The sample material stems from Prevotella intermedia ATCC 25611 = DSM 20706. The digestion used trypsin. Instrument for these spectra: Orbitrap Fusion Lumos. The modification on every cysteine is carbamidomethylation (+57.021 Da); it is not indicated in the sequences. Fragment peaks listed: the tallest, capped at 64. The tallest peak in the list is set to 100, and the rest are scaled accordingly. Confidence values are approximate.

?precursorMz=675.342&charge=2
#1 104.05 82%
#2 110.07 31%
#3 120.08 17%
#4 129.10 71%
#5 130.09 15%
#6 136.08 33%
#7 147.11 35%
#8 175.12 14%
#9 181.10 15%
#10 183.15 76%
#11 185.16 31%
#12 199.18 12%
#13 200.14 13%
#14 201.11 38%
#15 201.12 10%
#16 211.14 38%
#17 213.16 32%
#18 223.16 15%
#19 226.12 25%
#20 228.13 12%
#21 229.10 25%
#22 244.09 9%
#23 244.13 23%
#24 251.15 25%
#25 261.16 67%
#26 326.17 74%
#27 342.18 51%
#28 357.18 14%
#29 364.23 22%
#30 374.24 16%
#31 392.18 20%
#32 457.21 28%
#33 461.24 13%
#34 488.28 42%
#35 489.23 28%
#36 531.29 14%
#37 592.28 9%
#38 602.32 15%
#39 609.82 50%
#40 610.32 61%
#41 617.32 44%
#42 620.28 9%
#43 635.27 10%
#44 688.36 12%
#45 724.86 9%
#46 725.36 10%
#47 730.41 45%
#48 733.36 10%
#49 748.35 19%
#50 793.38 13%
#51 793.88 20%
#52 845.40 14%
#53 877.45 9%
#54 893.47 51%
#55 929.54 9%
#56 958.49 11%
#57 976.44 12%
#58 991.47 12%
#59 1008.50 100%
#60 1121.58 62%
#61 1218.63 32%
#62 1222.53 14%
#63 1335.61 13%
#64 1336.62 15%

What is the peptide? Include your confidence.
1. MPLDYLENINK, 0.99

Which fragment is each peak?
y8 (1008.50) | immonium M (104.05) | int PL-CO (183.15) | int PLD (326.17) | y1-H2O (129.10) | y2 (261.16) | y9 (1121.58) | y10 2+ isotope (610.32) | b3 (342.18) | y7 (893.47) | y10 2+ (609.82) | y6 (730.41) | y5 (617.32) | y4 (488.28) | a2 (201.11) | int PL (211.14) | y1 (147.11) | immonium Y (136.08) | y10 (1218.63) | b4 (457.21) | int PLDY (489.23) | b2 (229.10) | y2-NH3 (244.13) | int LDY (392.18) | y3 (374.24) | y1-NH3 (130.09) | int PLDYL (602.32) | int LEN (357.18) | int NI-CO (200.14) | b8 (976.44) | y8-NH3 (991.47) | int NI (228.13) | b6 (733.36) | int EN (244.09) | a5 (592.28) | b5 (620.28)

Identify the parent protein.
Deoxyadenosine kinase (CLI71_11360, A0A0H5BA07), residues 148 to 158 (other genes whose proteins hold it: 1).